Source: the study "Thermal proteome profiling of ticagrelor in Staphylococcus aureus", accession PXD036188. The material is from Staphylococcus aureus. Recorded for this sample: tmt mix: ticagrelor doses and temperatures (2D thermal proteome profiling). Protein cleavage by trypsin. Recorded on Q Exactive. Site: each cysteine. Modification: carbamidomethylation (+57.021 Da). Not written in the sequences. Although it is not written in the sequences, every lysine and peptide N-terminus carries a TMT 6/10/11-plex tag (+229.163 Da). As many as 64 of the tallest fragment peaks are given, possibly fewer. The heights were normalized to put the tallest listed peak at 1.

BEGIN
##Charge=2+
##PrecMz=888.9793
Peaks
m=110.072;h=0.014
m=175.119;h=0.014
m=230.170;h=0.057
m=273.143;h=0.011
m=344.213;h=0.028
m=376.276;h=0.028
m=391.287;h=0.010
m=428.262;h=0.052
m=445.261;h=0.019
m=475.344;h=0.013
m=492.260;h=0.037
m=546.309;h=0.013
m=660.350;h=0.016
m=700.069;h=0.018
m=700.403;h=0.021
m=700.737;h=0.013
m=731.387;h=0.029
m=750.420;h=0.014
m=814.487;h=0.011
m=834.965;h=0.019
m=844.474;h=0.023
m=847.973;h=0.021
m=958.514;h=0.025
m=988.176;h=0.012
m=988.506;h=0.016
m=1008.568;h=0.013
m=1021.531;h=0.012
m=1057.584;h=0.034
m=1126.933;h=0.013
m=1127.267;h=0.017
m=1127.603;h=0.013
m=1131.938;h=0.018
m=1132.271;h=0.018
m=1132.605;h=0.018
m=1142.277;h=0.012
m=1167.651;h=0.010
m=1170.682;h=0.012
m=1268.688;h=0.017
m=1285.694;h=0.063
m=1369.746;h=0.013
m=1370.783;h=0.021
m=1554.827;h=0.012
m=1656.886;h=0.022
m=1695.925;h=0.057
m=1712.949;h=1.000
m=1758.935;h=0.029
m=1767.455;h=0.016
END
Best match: NTTNALNVLDIM[+15.9949]GR
Certainty: 99%
Modifications: oxidation on M12
Monoisotopic mass: 1775.9403 Da
Share of listed intensity explained: 23%
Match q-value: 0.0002
Precursor neutral mass: 1775.944 Da
What each peak is: 175.119 y1 | 230.170 whole tag | 344.213 b1 | 428.262 y4-64 | 445.261 b2 | 492.260 y4 | 546.309 b3 | 660.350 b4 | 731.387 b5 | 844.474 b6 | 958.514 b7 | 1057.584 b8 | 1167.651 y11-64 | 1268.688 y12-64 | 1285.694 b10 | 1369.746 y13-64